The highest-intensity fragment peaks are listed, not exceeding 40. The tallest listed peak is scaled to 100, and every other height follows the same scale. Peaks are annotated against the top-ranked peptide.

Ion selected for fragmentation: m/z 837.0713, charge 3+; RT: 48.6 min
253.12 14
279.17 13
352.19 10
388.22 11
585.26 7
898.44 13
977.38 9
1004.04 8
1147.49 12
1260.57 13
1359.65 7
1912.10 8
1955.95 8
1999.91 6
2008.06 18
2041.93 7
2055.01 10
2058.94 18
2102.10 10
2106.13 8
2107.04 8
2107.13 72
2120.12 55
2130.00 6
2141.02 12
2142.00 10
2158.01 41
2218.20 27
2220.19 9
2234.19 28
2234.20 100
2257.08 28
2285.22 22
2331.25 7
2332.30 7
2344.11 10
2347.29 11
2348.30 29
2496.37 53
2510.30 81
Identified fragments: y2 at 253.12 | y3 at 352.19 | b9 at 977.38 | b11 at 1147.49 | b12 at 1260.57 | b13 at 1359.65 | b20 at 2058.94 | b21 at 2158.01 | b22 at 2257.08 | b23 at 2344.11 | b20-NH3 at 2041.93
Peptide call: SDPTM[Oxidation]NDTVLGIVDNARGEGVVSF [90%]
Mods: oxidation on M5; Chemical formula: C105H169N29O40S; Calculated mass: 2508.1802 Da; Precursor error: +4.7 ppm; Matched intensity: 21%; Bonds covered: 8 of 23; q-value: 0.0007

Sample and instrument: The sample was taken from Arabidopsis thaliana. The peptides result from digestion with chymotrypsin.